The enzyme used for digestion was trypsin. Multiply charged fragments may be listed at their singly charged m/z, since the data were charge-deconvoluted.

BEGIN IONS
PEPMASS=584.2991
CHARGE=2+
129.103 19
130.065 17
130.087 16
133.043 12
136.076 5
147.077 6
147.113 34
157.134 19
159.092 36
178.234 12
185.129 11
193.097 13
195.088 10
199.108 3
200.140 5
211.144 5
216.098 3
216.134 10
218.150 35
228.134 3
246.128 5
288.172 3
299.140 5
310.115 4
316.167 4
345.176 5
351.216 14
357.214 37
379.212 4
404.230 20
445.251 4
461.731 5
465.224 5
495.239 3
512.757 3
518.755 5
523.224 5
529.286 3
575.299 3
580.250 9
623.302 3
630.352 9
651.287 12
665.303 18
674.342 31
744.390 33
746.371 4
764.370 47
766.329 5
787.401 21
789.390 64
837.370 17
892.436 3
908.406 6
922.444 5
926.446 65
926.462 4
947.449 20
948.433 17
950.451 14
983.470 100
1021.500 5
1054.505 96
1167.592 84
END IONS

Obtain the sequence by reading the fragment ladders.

The precursor's neutral mass is 1166.584 Da, given m/z 584.2991 and charge 2+.

y ladder as read from the C-terminus, with water plus a proton (19.018) as the base:
y1 147.113: +128.095 = K
y2 218.150: +71.037 = A
y3 404.230: +186.080 = W
y? 789.390: +385.160 = a gap, not read here
y? 926.446: +137.056 = H
y? 983.470: +57.024 = G
y? 1054.505: +71.035 = A
Taking the last y ion from MH+ leaves 113.09 = L/I

The b ions, taken from the N-terminus, build up from a proton (1.007):
b2 185.129: +184.122 = a gap, perhaps A + L/I
b4 379.212: +194.083 = a gap, perhaps G + H
b? 665.303: +286.091 = a gap, not read here
b? 764.370: +99.067 = V
b? 950.451: +186.081 = W
From the final b ion to the whole peptide (MH+ minus water): 199.13 = a gap, perhaps A + K

These singly charged ions give only part of the sequence: LAGH{286.091}VWAK. Each L may be isoleucine.

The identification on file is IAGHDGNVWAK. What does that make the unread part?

286.091: DGN, 286.091 by calculation
Its calculated mass is 1166.583 Da, and the precursor gives 1166.584.

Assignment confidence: 99%
Annotation: 129.103 = y1-H2O, 130.087 = y1-NH3, 147.113 = y1, 157.134 = a2, 159.092 = imm W, 185.129 = b2, 195.088 = GH internal, 200.140 = y2-H2O, 218.150 = y2, 310.115 = GHD internal, 351.216 = a4, 379.212 = b4, 404.230 = y3, 518.755 = y10-H2O^2+, 575.299 = precursor-H2O^2+, 665.303 = b7, 764.370 = b8, 789.390 = y7, 926.446 = y8, 950.451 = b9, 983.470 = y9, 1054.505 = y10, 1167.592 = precursor